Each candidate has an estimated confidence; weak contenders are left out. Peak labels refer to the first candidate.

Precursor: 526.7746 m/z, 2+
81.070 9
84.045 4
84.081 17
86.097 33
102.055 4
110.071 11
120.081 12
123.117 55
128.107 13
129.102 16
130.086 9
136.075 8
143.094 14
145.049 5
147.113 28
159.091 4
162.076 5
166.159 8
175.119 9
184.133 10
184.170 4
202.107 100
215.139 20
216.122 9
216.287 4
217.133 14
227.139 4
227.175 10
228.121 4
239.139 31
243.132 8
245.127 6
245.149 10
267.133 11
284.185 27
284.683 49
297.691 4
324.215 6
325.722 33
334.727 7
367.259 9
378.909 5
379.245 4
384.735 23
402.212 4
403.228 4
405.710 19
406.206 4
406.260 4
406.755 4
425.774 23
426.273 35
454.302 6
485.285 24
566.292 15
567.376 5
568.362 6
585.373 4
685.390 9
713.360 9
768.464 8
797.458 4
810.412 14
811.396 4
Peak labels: 175.119 -> y1; 403.228 -> y3; 566.292 -> y4; 713.360 -> y5; 810.412 -> y6; 405.710 -> y6 2+; 243.132 -> b2; 215.139 -> a2; 84.045 -> imm. E-H2O; 86.097 -> imm. L/I; 102.055 -> imm. E; 120.081 -> imm. F; 136.075 -> imm. Y
Suggested sequence: LEPFYVER
Certainty: 99%
Precursor error: +0.8 ppm | Protein: Dipeptidyl peptidase 8 (Dpp8, Q80YA7) | Protein positions: 42-49 | Order not shown by the fragments: L1-E2, V6-E7

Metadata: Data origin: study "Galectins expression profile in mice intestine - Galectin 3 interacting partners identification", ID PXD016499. This sample is of Mus musculus origin. Recorded for this sample: strain: C57BL/6; material: jejunum enterocytes. Proteins were cut into peptides with trypsin. The method of fragmentation was HCD.